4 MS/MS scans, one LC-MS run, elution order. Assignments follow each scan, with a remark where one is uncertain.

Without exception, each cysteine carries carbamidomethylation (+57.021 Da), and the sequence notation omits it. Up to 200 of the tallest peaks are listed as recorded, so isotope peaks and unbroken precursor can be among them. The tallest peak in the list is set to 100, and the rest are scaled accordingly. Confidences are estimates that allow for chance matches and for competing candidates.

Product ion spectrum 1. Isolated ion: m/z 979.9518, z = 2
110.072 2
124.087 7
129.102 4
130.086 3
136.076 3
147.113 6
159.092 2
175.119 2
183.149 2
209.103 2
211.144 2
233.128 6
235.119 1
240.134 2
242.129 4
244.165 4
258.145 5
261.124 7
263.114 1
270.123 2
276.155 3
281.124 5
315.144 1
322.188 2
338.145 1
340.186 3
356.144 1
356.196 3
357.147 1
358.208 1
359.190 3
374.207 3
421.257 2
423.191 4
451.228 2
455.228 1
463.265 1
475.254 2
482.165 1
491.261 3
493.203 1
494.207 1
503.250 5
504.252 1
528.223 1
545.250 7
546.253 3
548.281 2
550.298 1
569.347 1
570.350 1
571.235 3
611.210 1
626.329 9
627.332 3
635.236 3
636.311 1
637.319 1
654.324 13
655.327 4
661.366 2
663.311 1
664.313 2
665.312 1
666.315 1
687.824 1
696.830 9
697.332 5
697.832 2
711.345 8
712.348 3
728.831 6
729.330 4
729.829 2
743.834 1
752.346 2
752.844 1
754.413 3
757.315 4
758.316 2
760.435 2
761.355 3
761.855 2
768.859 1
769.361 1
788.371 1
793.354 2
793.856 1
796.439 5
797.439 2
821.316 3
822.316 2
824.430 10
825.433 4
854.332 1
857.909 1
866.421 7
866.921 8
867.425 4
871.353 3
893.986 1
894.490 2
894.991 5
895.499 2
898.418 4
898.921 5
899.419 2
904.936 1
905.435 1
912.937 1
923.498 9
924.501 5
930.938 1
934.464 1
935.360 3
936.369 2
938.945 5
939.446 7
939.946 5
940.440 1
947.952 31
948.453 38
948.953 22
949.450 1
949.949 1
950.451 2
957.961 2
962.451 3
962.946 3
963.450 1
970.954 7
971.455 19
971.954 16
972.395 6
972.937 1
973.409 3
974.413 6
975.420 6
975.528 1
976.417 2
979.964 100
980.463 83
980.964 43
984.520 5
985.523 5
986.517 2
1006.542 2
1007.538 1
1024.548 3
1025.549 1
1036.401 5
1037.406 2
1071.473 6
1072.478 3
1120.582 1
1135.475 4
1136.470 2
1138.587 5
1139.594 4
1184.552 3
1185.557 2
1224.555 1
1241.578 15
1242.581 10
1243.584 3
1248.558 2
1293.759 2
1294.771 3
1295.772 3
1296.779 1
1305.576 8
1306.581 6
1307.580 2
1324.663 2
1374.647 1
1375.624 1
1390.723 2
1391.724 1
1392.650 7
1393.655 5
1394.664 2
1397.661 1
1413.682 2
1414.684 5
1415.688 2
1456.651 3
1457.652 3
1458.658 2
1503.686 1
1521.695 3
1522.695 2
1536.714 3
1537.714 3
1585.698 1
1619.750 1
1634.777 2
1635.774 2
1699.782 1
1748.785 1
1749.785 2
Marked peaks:
y(1)	147.11
y(2)	276.16
y(3)	423.19
y(5)	635.24
y(6)	821.32
y(7)	935.36
y(8)	1036.40
y(12)	1456.65
y(12) 2+	728.83
y(13)	1585.70
y(13) 2+	793.35
y(15) 2+	898.42
b(2)	261.12
b(3)	374.21
b(4)	503.25
b(8)	923.50
b(9)	1024.55
b(10)	1138.59
b(11)	1324.66
b(12) 2+	711.35
b(13)	1536.71
b(13) 2+	768.86
y(1)-H2O	129.10
y(1)-NH3	130.09
y(2)-H2O	258.15
y(3)-CH4SO	359.19
y(5)-CH4SO	571.24
y(6)-CH4SO	757.32
y(7)-CH4SO	871.35
y(12)-CH4SO	1392.65
y(12)-CH4SO 2+	696.83
y(13)-CH4SO	1521.70
y(13)-CH4SO 2+	761.36
y(14)-CH4SO	1634.78
y(15)-CH4SO 2+	866.42
b(3)-H2O	356.20
b(9)-H2O	1006.54
b(10)-H2O	1120.58
b(11)-NH3 2+	654.32
b(14)-CH4SO	1619.75
b(15)-CH4SO	1748.79
a(2)	233.13
a(4)	475.25
a(8)	895.50
p-CH4SO 2+	947.95
p-H2O 2+	970.95
int PIE	340.19
int HGII	421.26
imm. H	110.07
imm. Y	136.08
imm. W	159.09
b(4) M+1	504.25
y(12)-CH4SO 2+ M+1	697.33
y(12)-CH4SO 2+ M+2	697.83
y(12) 2+ M+1	729.33
y(12) 2+ M+2	729.83
y(6)-CH4SO M+1	758.32
y(13)-CH4SO 2+ M+1	761.86
b(13) 2+ M+1	769.36
y(13) 2+ M+1	793.86
y(6) M+1	822.32
y(15)-CH4SO 2+ M+1	866.92
y(15)-CH4SO 2+ M+2	867.43
y(15) 2+ M+1	898.92
y(15) 2+ M+2	899.42
b(8) M+1	924.50
y(7) M+1	936.37
p-CH4SO 2+ M+1	948.45
p-CH4SO 2+ M+2	948.95
p-CH4SO 2+ M+3	949.45
b(9)-H2O M+1	1007.54
b(9) M+1	1025.55
y(8) M+1	1037.41
b(10) M+1	1139.59
y(12)-CH4SO M+1	1393.66
y(12)-CH4SO M+2	1394.66
y(12) M+1	1457.65
y(12) M+2	1458.66
y(13)-CH4SO M+1	1522.70
b(13) M+1	1537.71
y(14)-CH4SO M+1	1635.77
b(15)-CH4SO M+1	1749.79
Leading candidate: YPIEHGIITNWD[Dehydrated]DM[Oxidation]EK, favoured; alternatively YPIEHGIITNWDD[Dehydrated]M[Oxidation]EK, outside chance
Too few site-determining ions to place the modification firmly.

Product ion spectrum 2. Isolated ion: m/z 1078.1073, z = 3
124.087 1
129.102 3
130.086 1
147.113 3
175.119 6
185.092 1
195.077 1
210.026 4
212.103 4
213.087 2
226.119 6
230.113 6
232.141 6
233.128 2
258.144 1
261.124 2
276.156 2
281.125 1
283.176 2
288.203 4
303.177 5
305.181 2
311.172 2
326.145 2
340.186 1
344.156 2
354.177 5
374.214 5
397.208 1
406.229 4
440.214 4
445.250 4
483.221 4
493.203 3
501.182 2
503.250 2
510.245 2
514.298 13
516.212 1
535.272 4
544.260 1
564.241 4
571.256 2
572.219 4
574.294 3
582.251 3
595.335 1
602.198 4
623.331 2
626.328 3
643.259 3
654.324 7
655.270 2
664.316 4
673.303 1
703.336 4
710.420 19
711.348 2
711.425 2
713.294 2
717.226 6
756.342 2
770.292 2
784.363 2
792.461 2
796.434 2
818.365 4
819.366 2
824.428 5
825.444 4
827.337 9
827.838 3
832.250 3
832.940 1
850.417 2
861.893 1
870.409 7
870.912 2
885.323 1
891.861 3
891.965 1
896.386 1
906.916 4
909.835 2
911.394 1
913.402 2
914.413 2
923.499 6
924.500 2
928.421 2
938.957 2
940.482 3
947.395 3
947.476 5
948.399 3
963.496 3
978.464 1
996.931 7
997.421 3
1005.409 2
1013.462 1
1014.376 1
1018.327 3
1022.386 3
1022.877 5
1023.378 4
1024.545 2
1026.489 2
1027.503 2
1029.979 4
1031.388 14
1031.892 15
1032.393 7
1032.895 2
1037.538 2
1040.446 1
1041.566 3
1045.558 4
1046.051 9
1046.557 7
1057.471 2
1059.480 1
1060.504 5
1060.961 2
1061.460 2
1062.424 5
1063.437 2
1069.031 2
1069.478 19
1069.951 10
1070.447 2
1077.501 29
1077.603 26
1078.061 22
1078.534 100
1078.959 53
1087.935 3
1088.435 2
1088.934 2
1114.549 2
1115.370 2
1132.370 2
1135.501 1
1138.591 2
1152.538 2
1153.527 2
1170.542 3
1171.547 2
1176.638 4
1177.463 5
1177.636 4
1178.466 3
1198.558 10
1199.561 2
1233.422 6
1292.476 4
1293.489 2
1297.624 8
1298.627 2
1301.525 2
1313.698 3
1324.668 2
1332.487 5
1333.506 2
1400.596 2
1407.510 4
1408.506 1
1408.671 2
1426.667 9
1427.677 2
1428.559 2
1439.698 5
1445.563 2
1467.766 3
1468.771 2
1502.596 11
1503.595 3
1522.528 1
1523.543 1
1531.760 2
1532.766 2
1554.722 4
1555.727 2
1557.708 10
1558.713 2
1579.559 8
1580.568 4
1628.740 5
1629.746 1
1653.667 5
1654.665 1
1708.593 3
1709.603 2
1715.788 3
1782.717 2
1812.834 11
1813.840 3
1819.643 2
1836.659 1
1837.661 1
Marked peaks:
y(1)	175.12
y(2)	232.14
y(3)	303.18
y(4)	374.21
y(5)	445.25
y(6)	574.29
y(7)	703.34
y(8)	818.37
y(9)	947.40
y(10)	1062.42
y(11)	1177.46
y(12)	1292.48
y(13)	1407.51
y(14)	1522.53
y(15)	1579.56
y(16)	1708.59
y(17)	1836.66
y(19) 2+	1031.39
y(20) 2+	1087.94
b(10)	928.42
b(11)	1057.47
b(12)	1170.54
y(17)-NH3	1819.64
y(17)-H2O 2+	909.84
y(19)-H2O 2+	1022.39
y(19)-NH3 2+	1022.88
b(4)-H2O	281.13
b(10)-NH3	911.39
b(11)-NH3	1040.45
b(12)-H2O	1152.54
b(12)-NH3	1153.53
int PGG	212.10
int PGGV	311.17
int ELP	340.19
int PQQ	354.18
int PGGVE	440.21
int PQQE	483.22
int PGGVEM	571.26
int PQQEGD	655.27
y(8) M+1	819.37
y(9) M+1	948.40
y(19)-NH3 2+ M+1	1023.38
y(19) 2+ M+1	1031.89
y(19) 2+ M+2	1032.39
y(19) 2+ M+3	1032.90
y(10) M+1	1063.44
y(20) 2+ M+1	1088.44
y(20) 2+ M+2	1088.93
b(12) M+1	1171.55
y(11) M+1	1178.47
y(12) M+1	1293.49
y(13) M+1	1408.51
y(14) M+1	1523.54
y(15) M+1	1580.57
y(16) M+1	1709.60
y(17) M+1	1837.66
Leading candidate: GSPGGVEMNVELPQQEGDDDDDEDEEAAAGR with an M+1 precursor, secure

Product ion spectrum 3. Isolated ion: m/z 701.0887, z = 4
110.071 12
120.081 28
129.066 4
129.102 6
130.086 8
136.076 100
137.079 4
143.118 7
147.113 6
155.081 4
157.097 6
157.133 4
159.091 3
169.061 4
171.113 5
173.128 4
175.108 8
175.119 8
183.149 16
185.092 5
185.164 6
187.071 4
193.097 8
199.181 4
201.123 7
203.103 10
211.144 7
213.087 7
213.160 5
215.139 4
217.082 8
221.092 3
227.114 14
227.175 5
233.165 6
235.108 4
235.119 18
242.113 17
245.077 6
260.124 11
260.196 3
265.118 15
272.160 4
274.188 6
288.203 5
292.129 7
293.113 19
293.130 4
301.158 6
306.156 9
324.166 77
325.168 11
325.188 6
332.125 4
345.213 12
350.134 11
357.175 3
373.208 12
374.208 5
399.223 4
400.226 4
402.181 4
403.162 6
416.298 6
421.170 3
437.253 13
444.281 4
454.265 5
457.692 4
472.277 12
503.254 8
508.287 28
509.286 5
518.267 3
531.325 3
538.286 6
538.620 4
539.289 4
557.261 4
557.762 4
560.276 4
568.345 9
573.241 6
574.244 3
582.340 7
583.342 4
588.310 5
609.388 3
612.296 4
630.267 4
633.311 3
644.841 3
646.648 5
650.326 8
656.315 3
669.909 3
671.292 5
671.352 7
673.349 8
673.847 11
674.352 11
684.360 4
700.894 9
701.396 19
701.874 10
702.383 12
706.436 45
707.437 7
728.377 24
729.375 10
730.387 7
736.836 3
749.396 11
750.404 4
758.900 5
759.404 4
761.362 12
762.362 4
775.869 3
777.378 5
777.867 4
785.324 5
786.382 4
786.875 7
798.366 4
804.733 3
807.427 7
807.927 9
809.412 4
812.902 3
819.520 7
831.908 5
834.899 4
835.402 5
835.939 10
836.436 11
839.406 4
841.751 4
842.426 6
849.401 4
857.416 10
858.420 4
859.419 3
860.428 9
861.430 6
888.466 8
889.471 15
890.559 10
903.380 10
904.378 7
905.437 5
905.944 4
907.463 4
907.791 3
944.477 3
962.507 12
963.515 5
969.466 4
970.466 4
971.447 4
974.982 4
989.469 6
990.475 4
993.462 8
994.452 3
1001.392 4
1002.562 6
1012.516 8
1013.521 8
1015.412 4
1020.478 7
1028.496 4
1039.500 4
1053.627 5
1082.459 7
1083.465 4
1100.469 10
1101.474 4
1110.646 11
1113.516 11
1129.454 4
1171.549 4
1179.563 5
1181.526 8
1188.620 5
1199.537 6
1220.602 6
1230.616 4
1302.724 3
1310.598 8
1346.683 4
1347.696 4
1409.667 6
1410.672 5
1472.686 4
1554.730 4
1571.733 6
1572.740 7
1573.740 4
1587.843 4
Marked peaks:
y(2)	227.11
y(3)	324.17
y(4)	437.25
y(5)	508.29
y(6)	671.35
y(7)	728.38
y(8)	857.42
y(9)	1020.48
y(11)	1230.62
b(2)	203.10
b(3)	260.12
b(4)	373.21
b(5)	472.28
b(15) 2+	736.84
b(16)	1571.73
b(17) 2+	834.90
y(3)-H2O	306.16
y(8)-H2O	839.41
b(2)-H2O	185.09
b(3)-H2O	242.11
b(5)-H2O	454.27
b(20)-H2O 2+	1028.50
a(2)	175.11
a(4)	345.21
a(5)	444.28
int TGI	272.16
int GYA	292.13
int YEG-H2O	332.13
int YEG	350.13
int PIY	374.21
int EGYA	421.17
imm. H	110.07
imm. Y	136.08
imm. Y M+1	137.08
y(3) M+1	325.17
y(5) M+1	509.29
y(7) M+1	729.38
b(17) 2+ M+1	835.40
y(8) M+1	858.42
y(8) M+2	859.42
b(16) M+1	1572.74
b(16) M+2	1573.74
Leading candidate: TTGIVMDSGDGVTHTVPIYEGYALPHA, secure

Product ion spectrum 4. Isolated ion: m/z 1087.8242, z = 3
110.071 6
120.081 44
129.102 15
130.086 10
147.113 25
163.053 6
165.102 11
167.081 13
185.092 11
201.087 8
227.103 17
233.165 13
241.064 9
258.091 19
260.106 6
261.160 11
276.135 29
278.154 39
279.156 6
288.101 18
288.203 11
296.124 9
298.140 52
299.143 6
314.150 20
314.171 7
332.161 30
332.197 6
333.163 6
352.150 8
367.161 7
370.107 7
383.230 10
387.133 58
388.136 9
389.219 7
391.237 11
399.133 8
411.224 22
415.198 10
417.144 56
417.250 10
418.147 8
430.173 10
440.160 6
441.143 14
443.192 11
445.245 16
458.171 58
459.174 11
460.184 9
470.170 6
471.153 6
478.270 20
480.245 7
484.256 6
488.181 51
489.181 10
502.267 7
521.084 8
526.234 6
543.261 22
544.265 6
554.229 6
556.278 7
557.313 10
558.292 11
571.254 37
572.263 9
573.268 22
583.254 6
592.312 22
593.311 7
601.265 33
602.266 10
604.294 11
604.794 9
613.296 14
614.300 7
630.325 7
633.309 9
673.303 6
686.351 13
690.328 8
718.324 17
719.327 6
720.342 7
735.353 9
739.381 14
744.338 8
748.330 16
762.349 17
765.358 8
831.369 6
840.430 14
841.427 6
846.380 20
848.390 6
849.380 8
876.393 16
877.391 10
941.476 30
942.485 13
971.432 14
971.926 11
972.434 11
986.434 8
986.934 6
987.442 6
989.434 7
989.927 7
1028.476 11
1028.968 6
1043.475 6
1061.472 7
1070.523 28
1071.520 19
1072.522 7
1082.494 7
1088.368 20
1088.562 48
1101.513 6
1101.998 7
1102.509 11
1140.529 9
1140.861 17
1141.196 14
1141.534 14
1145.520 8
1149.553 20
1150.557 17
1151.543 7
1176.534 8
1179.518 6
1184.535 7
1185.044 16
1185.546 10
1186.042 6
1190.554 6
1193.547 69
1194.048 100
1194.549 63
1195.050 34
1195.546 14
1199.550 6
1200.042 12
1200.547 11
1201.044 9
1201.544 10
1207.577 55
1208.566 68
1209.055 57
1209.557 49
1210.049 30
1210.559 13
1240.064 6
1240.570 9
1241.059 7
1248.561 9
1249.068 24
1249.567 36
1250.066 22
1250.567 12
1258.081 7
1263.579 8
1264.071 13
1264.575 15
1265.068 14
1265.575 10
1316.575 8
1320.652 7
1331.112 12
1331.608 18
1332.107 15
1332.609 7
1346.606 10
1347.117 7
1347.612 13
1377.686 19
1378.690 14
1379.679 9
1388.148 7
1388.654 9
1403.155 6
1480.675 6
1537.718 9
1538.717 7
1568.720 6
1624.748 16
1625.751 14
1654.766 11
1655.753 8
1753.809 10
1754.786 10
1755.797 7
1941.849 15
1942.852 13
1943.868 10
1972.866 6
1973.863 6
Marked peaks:
y(1)	147.11
y(2)	278.15
y(3)	391.24
y(4)	478.27
y(5)	592.31
y(6)	739.38
y(7)	840.43
y(8)	941.48
y(9)	1070.52
y(10)	1207.58
y(10) 2+	604.29
y(12)	1377.69
y(13)	1537.72
y(14)	1624.75
y(17) 2+	971.43
y(19) 2+	1101.51
y(21) 2+	1193.55
y(23) 2+	1331.11
b(2)	258.09
b(3)	387.13
b(4)	488.18
b(5)	601.27
b(6)	748.33
b(7)	876.39
y(1)-H2O	129.10
y(1)-NH3	130.09
y(10)-NH3	1190.55
y(21)-H2O 2+	1184.54
y(21)-NH3 2+	1185.04
y(22)-H2O 2+	1248.56
y(22)-NH3 2+	1249.07
b(4)-H2O	470.17
b(5)-H2O	583.25
a(4)	460.18
a(5)	573.27
a(6)	720.34
int PS-H2O	167.08
int PS	185.09
int PE	227.10
int LF-CO	233.17
int LF	261.16
int FQ	276.14
int PSF-H2O	314.15
int PSF	332.16
int LFQ	389.22
int PSFL	445.25
int PSFLG	502.27
int PSFLGM	633.31
imm. H	110.07
imm. F	120.08
y(2) M+1	279.16
int PSF M+1	333.16
b(3) M+1	388.14
b(4) M+1	489.18
y(5) M+1	593.31
b(5) M+1	602.27
y(10) 2+ M+1	604.79
y(7) M+1	841.43
b(7) M+1	877.39
y(8) M+1	942.49
y(17) 2+ M+1	971.93
y(17) 2+ M+2	972.43
y(9) M+1	1071.52
y(9) M+2	1072.52
y(21)-NH3 2+ M+1	1185.55
y(21)-NH3 2+ M+2	1186.04
y(21) 2+ M+1	1194.05
y(21) 2+ M+2	1194.55
y(21) 2+ M+3	1195.05
y(22)-NH3 2+ M+1	1249.57
y(22)-NH3 2+ M+2	1250.07
y(22)-NH3 2+ M+3	1250.57
y(23) 2+ M+1	1331.61
y(23) 2+ M+2	1332.11
y(23) 2+ M+3	1332.61
y(12) M+1	1378.69
y(13) M+1	1538.72
y(14) M+1	1625.75
Leading candidate: CPETLFQPSFLGMESCGIHETTFNSIMK, favoured

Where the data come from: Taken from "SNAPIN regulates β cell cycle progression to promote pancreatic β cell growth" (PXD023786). Taxon: Mus musculus. Sample details: strain: Min6; material: pancreatic beta cell line cells; treatment: anti-Flag pull-down; extract: Flag immunoprecipitation eluate. The proteins underwent trypsin digestion. The measurements used Orbitrap Fusion Lumos as the mass spectrometer and HCD for fragmentation.